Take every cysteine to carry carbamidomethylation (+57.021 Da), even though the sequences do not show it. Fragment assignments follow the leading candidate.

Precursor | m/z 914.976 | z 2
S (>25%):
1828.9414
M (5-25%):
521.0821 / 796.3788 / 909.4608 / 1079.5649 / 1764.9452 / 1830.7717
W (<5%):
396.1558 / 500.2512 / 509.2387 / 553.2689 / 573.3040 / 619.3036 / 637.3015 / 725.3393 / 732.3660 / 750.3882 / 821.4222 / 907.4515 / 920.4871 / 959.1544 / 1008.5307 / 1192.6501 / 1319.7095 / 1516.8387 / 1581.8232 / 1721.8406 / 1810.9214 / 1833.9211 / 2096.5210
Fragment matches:
y6 725.3393
y7 796.3788
y8 909.4608
y9 1008.5307
y10 1079.5649
y11 1192.6501
b3 396.1558
b4 509.2387
b5 637.3015
b6 750.3882
b7 821.4222
b8 920.4871
b5-CH4SO 573.3040
b6-H2O 732.3660
precursor 1828.9414
Candidate peptides:
1. TFM[+15.9949]IQIAVLANHQNGR (0.99)
Modified residues: oxidation on M3; Monoisotopic mass: 1827.9414 Da; Matched intensity: 71%; Bonds covered: 8 of 15; From protein: Anaphase-promoting complex subunit 10 (Anapc10, Q8K2H6); Protein's organism: Mus musculus; Precursor neutral mass: 1827.937 Da; Stretches of unproven order: T1-M3, N11-R16

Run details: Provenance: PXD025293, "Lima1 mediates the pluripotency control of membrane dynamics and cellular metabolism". The sample comes from Mus musculus. The sample: treatment: proximity-dependent biotinylation of Lima1 interactors; extract: anti-biotin antibody enrichment of biotinylated peptides. Enzyme: trypsin. Spectra were acquired on timsTOF Pro. Processing: isotope clusters collapsed and converted to charge 1; other peaks left as measured.